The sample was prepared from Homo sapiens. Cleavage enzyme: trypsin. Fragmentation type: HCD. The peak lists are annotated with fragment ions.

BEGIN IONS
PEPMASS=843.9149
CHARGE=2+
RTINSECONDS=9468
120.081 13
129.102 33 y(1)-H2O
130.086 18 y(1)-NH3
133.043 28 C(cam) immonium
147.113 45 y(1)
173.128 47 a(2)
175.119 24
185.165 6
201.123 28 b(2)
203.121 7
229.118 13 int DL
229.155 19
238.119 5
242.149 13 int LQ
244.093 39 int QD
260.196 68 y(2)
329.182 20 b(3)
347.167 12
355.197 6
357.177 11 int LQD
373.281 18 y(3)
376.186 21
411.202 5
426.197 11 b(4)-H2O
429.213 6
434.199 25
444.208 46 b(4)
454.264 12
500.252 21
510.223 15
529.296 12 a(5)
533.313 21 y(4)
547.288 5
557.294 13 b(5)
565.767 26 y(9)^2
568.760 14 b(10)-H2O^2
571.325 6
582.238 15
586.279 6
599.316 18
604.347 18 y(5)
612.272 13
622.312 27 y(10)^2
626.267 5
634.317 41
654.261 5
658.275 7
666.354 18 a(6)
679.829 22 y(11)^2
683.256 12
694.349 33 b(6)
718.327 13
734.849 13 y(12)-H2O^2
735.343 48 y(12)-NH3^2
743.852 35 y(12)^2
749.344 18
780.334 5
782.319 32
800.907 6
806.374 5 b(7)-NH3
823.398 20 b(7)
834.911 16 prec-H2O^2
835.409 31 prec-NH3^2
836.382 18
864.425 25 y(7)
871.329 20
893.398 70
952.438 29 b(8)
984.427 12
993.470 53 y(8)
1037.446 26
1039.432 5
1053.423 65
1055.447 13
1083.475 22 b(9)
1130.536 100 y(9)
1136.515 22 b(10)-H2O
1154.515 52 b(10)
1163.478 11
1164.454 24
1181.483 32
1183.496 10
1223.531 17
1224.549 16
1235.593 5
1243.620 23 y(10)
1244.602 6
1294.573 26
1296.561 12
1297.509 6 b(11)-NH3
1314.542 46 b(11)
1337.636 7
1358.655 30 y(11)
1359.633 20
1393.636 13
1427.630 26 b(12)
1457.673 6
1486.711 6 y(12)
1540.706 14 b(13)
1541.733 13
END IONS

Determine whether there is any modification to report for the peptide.
Yes. Reportable: carbamidomethylation on C11.

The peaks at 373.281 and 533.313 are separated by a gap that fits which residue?
Difference 160.032, in line with cysteine (C) with carbamidomethylation (residue mass 160.031).

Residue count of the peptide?
Residue count: 14.

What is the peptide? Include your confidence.
SLQDLHEEMAC[+57.0215]ILK, probability 0.99
Likely interfering peptide: VMEM[+15.9949]FQPSAVVLQC[+57.0215]GSDSLSGDR, charge 3, m/z 843.72; its peaks: y(1) 175.119, y(3) 347.167, y(4) 434.199, y(6) 634.317, b(5) 654.261, y(7) 749.344, b(6) 782.319, y(9) 893.398, b(9) 1037.446, y(10) 1053.423, y(11) 1181.483, y(12) 1294.573, y(13) 1393.636